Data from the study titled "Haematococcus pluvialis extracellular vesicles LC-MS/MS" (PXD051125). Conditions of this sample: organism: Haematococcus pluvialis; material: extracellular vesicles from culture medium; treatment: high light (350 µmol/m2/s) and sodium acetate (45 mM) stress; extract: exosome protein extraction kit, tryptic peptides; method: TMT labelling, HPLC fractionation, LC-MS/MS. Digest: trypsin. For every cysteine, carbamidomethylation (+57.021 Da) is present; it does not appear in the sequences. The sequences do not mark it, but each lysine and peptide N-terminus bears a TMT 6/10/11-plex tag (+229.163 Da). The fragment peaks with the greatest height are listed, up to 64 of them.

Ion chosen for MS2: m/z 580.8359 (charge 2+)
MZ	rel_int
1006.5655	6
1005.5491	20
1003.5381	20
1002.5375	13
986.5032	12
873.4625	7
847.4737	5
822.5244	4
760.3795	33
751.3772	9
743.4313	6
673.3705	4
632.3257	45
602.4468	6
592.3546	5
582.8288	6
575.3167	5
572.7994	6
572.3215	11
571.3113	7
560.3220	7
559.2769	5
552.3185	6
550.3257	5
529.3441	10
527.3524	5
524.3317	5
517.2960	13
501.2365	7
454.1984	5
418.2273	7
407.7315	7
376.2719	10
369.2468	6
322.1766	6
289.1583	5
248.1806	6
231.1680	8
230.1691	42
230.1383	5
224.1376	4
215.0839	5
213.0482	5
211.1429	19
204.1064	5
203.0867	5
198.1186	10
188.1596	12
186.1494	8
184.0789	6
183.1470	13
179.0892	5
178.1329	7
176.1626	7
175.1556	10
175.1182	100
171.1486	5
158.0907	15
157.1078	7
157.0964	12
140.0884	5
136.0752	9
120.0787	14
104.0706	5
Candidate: GMVDQILR (prob. 0.98)
Elemental formula: C47[13C]4H90N13[15N]O14S
Monoisotopic mass: 1159.6586 Da
Error: -1.2 ppm
Bond coverage: 6 of 7
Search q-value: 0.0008
Measured neutral mass: 1159.657 Da
Order not shown by the fragments: G1-M2
Assignments:
157.1078	y1-H2O
158.0907	y1-NH3
175.1182	y1
230.1691	tag ion
418.2273	b2
517.2960	b3
529.3441	y4
572.3215	precursor-NH3++
632.3257	b4
743.4313	y6
760.3795	b5
873.4625	b6